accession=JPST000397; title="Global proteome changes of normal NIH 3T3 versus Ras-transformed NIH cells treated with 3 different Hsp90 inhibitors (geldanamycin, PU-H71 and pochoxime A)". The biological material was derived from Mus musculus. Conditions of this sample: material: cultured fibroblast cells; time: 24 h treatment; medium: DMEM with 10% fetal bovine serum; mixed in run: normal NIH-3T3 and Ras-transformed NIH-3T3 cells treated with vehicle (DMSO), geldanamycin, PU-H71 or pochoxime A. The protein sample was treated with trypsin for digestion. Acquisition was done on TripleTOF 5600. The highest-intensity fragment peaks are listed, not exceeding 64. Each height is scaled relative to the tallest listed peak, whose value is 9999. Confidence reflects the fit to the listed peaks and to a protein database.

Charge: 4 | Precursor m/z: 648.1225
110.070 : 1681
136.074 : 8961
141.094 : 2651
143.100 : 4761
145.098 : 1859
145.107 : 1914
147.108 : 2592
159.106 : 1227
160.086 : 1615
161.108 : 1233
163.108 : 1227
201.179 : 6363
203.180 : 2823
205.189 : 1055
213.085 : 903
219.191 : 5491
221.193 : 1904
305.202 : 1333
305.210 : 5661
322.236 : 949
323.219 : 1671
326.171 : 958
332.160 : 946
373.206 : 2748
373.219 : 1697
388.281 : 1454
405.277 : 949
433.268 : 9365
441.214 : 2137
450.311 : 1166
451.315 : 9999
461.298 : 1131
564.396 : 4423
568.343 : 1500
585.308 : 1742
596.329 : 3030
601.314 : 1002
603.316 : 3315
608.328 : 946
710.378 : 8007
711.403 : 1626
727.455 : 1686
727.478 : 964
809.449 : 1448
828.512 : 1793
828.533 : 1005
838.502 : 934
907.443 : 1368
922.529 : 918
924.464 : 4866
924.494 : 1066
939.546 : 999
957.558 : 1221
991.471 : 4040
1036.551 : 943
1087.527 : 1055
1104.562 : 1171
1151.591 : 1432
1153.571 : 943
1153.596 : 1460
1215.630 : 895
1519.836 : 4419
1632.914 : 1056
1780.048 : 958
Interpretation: [iTRAQ8plex]-QYNVDYK[iTRAQ8plex]LETYLK[iTRAQ8plex]
Certainty: 99%
PTMs: an iTRAQ 8-plex tag on the N-terminus, an iTRAQ 8-plex tag on K7 and an iTRAQ 8-plex tag on K13 | Calculated mass: 2588.4618 Da | Intensity explained: 47% | Bond coverage: 12 of 12 | Protein match: COP9 signalosome complex subunit 4 (Cops4, O88544) | Organism: Mus musculus | Neutral mass: 2588.461 Da
Fragment assignments: immonium Y (136.074); tag ion (305.210); a1 (405.277); b1 (433.268); y1 (451.315); y2 (564.396); a2 (568.343); b2 (596.329); b3 (710.378); y3 (727.455); b4 (809.449); y4 (828.512); b5-NH3 (907.443); b5 (924.464); y5-H2O (939.546); y5 (957.558); b6 (1087.527); b7 (1519.836); b8 (1632.914)